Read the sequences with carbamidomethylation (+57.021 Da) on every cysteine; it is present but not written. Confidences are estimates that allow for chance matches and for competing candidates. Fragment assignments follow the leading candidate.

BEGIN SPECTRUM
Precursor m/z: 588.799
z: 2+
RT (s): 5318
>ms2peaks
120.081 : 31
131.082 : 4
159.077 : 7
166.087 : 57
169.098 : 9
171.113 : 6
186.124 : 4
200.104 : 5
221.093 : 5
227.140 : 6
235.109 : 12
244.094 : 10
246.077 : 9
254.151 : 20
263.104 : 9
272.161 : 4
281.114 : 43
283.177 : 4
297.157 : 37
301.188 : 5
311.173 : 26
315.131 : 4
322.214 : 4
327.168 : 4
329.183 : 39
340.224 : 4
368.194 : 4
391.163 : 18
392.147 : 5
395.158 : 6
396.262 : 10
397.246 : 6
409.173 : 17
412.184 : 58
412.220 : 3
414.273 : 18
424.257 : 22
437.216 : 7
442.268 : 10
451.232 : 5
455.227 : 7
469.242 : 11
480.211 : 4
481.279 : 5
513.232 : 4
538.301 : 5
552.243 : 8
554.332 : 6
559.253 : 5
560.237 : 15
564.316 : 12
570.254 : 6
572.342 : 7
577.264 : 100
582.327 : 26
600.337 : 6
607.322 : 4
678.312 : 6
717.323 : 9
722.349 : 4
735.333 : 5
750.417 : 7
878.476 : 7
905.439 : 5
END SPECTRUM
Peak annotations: 120.081 [immonium F], 131.082 [a2], 159.077 [b2], 166.087 [y1], 169.098 [internal-PA], 171.113 [internal-IG], 200.104 [internal-AQ], 244.094 [internal-QD], 254.151 [b3-H2O], 263.104 [y2-H2O], 272.161 [b3], 281.114 [y2], 297.157 [internal-PAQ], 301.188 [a4], 311.173 [b4-H2O], 315.131 [internal-AQD], 327.168 [internal-GTPA], 329.183 [b4], 391.163 [y3-H2O], 392.147 [y3-NH3], 409.173 [y3], 412.184 [internal-PAQD], 414.273 [a5], 424.257 [b5-H2O], 442.268 [b5], 480.211 [y4], 481.279 [b6-H2O], 559.253 [y5-H2O], 560.237 [y5-NH3], 572.342 [a7], 577.264 [y5], 582.327 [b7-H2O], 600.337 [b7], 678.312 [y6], 717.323 [y7-H2O], 735.333 [y7], 750.417 [b9-H2O], 878.476 [b10-H2O], 905.439 [y9]
Sequence: GTIGIGTPAQDF (secure)
PTMs: none
Molecular formula: C52H81N13O18
Explained intensity: 81%
Bonds covered: 10 of 11
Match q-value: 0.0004
Observed mass: 1175.583 Da
Stretches of unproven order: G1-T2

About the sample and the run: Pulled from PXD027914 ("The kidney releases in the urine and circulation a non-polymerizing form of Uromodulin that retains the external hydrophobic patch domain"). The sample was sourced from Homo sapiens. The sample: method: Orbitrap Fusion Lumos, chymotrypsin digest, EThcD. Digestion: chymotrypsin. Fragmentation was done with HCD.